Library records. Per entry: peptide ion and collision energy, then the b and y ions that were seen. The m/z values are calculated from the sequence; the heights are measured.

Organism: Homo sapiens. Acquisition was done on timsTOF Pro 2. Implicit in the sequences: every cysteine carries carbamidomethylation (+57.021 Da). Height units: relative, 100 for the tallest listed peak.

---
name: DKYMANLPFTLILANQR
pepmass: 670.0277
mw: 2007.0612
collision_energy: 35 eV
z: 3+
mz_array: [488.258,591.287,601.342,609.270,643.385,647.829,714.426,723.313,827.510,836.397,928.557,1172.679]
intensity_array: [33,71,53,11,59,100,94,25,66,75,23,19]
assignment: ["y_4","b_10^2","y_5","b_5","y_11^2","b_11^2","y_6","b_6","y_7","b_7","y_8","y_10"]

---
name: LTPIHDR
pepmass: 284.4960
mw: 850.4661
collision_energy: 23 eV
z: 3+
mz_array: [290.146,427.205,540.289,637.342,677.362]
intensity_array: [17,28,100,44,3]
assignment: ["y_2","y_3","y_4","y_5","b_6"]

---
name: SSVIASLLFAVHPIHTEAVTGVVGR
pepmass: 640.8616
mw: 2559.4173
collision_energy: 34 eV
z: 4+
mz_array: [387.224,430.277,458.261,487.299,563.304,588.346,658.377,668.373,687.415,718.419,736.902,758.452,786.436,786.948,821.955,887.495,895.489,937.512,952.031,988.542,1052.089,1087.608,1125.601,1193.660,1335.738]
intensity_array: [38,39,11,48,44,40,4,100,48,40,30,72,32,45,51,29,25,16,41,25,22,34,19,10,19]
assignment: ["b_4","y_4","b_5","y_5","y_11^2","y_6","b_7","y_13^2","y_7","b_14^2","y_14^2","y_8","y_15^2","b_15^2","y_16^2","y_9","y_17^2","b_18^2","y_18^2","y_10","y_20^2","y_21^2","y_11","b_24^2","y_13"]

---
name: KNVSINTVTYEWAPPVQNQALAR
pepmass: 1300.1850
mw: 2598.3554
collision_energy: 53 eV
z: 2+
mz_array: [429.246,542.330,757.420,957.536,1093.611,1506.759]
intensity_array: [100,70,97,60,82,12]
assignment: ["b_4","b_5","b_7","b_9","y_10","b_13"]

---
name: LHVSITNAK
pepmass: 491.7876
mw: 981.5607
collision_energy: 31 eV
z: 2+
mz_array: [251.150,332.193,350.219,433.241,437.251,546.325,550.335,633.357,732.425,765.425,869.484]
intensity_array: [80,59,45,100,30,63,22,77,87,33,40]
assignment: ["b_2","y_3","b_3","y_4","b_4","y_5","b_5","y_6","y_7","b_7","y_8"]

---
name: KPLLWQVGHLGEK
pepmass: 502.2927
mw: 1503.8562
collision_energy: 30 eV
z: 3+
mz_array: [276.155,333.177,339.239,370.208,446.261,452.323,527.277,583.320,583.819,586.851,615.361,638.402,640.341,640.362,679.883,688.888,739.410,766.461,865.529,867.468,922.551,1053.548,1166.632]
intensity_array: [26,32,46,45,31,17,36,17,24,23,44,45,100,16,42,67,35,38,24,29,16,27,23]
assignment: ["y_2","y_3","b_3","y_7^2","y_4","b_4","y_9^2","y_5","y_10^2","b_10^2","b_11^2","b_5","y_6","y_11^2","b_12^2","y_12^2","y_7","b_6","b_7","y_8","b_8","y_9","y_10"]

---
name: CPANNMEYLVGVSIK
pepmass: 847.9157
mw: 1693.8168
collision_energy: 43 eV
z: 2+
mz_array: [258.091,260.197,329.128,347.229,443.171,446.297,503.319,557.214,602.387,688.254,715.471,817.297,878.535,980.360,1007.577,1093.444,1138.618,1192.513,1249.534,1252.661,1366.703,1437.741,1534.793]
intensity_array: [26,40,100,72,54,24,55,26,78,31,40,24,36,20,53,46,25,18,35,67,14,11,6]
assignment: ["b_2","y_2","b_3","y_3","b_4","y_4","y_5","b_5","y_6","b_6","y_7","b_7","y_8","b_8","y_9","b_9","y_10","b_10","b_11","y_11","y_12","y_13","y_14"]

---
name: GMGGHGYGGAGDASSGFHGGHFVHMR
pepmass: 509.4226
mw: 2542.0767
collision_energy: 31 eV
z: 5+
mz_array: [413.711,440.171,443.218,470.732,497.193,509.196,539.262,542.287,588.230,612.796,641.307,660.256,684.823,689.355,717.277,728.339,763.857,774.299,826.414,845.336,849.881,883.436,885.400,940.457,1001.406,1077.516,1088.421,1224.584,1281.606]
intensity_array: [100,39,72,53,44,33,58,42,34,51,43,32,52,46,57,79,47,55,35,47,49,45,43,56,17,31,27,32,29]
assignment: ["y_6^2","b_5","y_3","y_8^2","b_6","b_12^2","y_9^2","y_4","b_14^2","y_10^2","y_11^2","b_7","y_12^2","y_5","b_8","y_13^2","y_14^2","b_9","y_6","b_10","y_16^2","y_7","y_17^2","y_8","b_22^2","y_9","b_13","y_10","y_11"]

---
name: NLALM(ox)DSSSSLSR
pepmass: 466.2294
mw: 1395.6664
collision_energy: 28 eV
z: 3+
mz_array: [419.699,493.216,549.758,585.277,838.390,848.382,985.425,1022.446,1098.510]
intensity_array: [62,75,41,83,100,60,26,31,25]
assignment: ["y_8^2","y_9^2","y_10^2","y_11^2","y_8","b_8","y_9","b_10","y_10"]

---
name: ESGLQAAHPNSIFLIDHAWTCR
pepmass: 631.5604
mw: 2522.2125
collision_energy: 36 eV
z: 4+
mz_array: [274.103,335.150,415.690,436.197,473.203,586.283,586.287,622.277,659.822,693.314,716.364,759.880,794.379,816.901,830.373,865.428,933.957,945.400,951.479,1004.994,1005.475,1058.484,1171.568,1318.636]
intensity_array: [41,39,46,34,87,50,49,43,73,100,52,62,40,87,78,37,5,69,40,81,80,50,31,35]
assignment: ["b_3","y_2","y_6^2","y_3","y_7^2","b_6","y_9^2","y_4","y_10^2","y_5","y_11^2","y_12^2","b_8","y_13^2","y_6","y_14^2","y_15^2","y_7","b_18^2","y_17^2","b_10","y_8","y_9","y_10"]

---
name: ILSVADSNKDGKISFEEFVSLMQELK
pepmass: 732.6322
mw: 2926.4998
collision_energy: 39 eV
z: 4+
mz_array: [227.175,260.197,314.207,389.239,484.313,517.298,550.783,599.340,614.830,648.339,750.376,761.423,800.415,848.455,850.434,852.944,917.465,928.510,942.992,947.523,990.999,1040.533,1043.537,1064.553,1084.050,1094.591,1165.091,1223.634,1307.657,1334.662]
intensity_array: [39,40,17,25,27,22,36,22,40,34,32,39,34,100,36,38,32,22,17,38,29,28,15,6,29,28,46,19,7,19]
assignment: ["b_2","y_2","b_3","y_3","b_5","y_4","b_11^2","b_6","b_12^2","y_5","y_12^2","y_6","b_8","y_7","y_14^2","b_16^2","b_17^2","b_9","y_16^2","y_8","b_18^2","b_19^2","b_10","y_18^2","b_20^2","y_9","y_20^2","y_10","y_23^2","b_24^2"]